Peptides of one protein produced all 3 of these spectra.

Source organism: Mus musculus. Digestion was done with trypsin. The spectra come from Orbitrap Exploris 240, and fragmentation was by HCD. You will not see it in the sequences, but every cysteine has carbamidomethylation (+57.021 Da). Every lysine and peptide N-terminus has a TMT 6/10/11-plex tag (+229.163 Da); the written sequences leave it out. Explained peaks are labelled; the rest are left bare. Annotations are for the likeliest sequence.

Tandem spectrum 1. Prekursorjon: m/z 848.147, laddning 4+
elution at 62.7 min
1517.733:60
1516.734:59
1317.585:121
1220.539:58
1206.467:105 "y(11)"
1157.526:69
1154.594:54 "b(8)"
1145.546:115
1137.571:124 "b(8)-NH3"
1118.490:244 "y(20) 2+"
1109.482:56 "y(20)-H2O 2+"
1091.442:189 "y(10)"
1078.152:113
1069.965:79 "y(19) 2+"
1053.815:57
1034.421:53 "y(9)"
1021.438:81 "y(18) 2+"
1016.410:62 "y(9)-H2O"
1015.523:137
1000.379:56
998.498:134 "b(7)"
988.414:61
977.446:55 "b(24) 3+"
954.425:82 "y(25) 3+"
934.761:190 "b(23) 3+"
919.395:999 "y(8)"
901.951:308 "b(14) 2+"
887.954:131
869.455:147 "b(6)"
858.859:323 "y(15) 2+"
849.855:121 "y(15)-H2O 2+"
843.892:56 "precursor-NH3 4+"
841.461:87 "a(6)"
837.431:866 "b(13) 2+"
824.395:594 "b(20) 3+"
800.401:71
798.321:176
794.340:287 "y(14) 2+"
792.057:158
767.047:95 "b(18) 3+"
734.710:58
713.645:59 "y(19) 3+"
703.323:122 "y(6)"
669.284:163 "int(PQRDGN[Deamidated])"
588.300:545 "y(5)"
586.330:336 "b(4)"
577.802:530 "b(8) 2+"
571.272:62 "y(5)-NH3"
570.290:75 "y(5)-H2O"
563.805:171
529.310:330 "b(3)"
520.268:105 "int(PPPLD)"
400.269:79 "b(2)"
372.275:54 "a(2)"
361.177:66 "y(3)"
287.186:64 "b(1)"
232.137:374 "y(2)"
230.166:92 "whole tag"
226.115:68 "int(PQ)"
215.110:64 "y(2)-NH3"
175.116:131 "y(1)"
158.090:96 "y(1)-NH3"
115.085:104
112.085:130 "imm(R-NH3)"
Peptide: GLEGPWERPPPLDEPQRDGN[Deamidated]SEDQVEGR
Est. probability: 0.99

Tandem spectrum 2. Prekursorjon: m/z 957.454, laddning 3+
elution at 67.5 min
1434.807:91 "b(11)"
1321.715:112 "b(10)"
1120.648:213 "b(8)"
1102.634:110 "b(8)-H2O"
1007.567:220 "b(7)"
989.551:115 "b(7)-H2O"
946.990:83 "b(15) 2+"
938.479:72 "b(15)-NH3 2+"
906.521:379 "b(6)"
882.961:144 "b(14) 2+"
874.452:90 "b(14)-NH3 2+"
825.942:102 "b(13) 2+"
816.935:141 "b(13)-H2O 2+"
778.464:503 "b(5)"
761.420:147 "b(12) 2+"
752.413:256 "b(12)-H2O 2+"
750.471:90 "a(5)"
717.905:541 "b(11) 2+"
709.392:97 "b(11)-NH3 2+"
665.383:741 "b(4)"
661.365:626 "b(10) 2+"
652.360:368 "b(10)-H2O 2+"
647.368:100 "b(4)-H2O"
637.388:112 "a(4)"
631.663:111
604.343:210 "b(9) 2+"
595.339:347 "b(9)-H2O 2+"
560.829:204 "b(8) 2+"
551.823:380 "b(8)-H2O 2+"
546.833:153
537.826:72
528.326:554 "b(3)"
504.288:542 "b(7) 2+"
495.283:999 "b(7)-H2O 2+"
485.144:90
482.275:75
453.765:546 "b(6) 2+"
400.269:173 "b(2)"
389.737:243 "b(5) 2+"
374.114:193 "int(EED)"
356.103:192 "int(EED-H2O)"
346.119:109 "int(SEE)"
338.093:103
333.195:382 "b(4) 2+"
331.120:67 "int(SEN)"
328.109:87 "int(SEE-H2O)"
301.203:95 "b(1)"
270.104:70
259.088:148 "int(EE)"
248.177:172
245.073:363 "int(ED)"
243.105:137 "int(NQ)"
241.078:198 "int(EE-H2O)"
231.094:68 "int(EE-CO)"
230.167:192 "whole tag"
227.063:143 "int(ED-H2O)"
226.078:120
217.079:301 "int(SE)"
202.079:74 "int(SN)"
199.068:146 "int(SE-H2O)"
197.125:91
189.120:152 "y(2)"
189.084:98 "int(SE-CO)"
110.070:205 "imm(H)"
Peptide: AVQHLQTISNLSENQASEEEDELG
Est. probability: 0.99

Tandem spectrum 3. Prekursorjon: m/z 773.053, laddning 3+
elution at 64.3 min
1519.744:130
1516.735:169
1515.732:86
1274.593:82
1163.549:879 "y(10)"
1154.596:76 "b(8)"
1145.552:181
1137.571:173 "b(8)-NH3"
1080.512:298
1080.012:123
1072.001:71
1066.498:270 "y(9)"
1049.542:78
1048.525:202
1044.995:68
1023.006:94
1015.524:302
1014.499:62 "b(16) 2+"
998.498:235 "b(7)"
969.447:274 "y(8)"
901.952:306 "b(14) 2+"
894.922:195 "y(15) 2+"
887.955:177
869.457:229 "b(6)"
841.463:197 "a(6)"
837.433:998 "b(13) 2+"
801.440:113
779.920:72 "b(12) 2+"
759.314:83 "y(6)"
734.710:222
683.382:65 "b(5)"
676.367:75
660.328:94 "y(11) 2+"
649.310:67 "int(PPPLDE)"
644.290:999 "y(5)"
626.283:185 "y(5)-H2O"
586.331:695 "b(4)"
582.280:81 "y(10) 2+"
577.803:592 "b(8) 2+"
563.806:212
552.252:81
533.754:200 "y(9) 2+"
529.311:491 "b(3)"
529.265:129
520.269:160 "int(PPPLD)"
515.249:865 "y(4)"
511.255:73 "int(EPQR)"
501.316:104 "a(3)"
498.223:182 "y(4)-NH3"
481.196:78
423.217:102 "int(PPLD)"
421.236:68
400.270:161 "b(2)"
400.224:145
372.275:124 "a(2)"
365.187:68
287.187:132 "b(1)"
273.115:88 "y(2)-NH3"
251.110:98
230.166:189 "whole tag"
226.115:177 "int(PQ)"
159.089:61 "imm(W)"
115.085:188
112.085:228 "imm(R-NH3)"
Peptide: GLEGPWERPPPLDEPQRD
Est. probability: 0.99

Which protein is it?
Protein phosphatase 1 regulatory subunit 1B (Ppp1r1b, Q60829).

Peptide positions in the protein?
AVQHLQTISNLSENQASEEEDELG (81-104), GLEGPWERPPPLDEPQRD (151-168), GLEGPWERPPPLDEPQRDGNSEDQVEGR (151-178).

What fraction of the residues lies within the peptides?
27% (52 of 194 residues).